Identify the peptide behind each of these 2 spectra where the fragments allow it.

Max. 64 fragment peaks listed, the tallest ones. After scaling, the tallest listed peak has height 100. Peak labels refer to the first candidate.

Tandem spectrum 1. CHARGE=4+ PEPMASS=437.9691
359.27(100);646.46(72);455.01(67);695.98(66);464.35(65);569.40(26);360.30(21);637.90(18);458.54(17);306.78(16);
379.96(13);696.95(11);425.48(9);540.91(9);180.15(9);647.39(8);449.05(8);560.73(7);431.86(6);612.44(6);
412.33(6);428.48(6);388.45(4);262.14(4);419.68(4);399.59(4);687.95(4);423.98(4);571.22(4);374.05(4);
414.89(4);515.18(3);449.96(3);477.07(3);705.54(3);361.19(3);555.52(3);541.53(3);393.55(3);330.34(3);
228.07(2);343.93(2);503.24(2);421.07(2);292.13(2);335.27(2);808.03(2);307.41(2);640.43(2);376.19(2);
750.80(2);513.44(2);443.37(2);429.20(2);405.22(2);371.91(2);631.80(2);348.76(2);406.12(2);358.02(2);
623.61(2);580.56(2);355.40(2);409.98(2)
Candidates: unknown

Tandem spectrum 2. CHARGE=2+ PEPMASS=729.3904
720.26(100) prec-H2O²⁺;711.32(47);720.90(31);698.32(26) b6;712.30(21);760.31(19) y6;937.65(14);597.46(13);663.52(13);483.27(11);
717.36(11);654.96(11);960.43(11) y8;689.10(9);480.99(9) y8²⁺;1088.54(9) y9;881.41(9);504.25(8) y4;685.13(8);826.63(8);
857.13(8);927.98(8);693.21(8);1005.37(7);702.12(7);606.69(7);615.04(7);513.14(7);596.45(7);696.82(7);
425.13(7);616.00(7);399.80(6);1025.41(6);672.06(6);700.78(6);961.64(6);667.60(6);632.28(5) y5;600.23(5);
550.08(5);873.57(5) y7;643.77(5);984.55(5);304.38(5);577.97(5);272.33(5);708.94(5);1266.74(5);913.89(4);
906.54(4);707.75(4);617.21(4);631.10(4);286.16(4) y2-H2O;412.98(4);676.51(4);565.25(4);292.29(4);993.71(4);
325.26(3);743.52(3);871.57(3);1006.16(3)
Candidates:
1) QQIQSIQQSIER	medium, 80%
2) something else	very low, 20%

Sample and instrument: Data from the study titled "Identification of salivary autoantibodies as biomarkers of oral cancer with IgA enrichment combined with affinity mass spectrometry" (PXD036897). The sample material stems from Homo sapiens. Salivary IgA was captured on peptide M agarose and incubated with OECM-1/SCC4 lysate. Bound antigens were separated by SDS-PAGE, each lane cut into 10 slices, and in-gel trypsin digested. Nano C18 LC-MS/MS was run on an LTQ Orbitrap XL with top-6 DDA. Digestion protease: trypsin. Instrument used: LTQ Orbitrap XL. Fragmentation used: CID. MS2 resolution: low (0.5 m/z tolerance).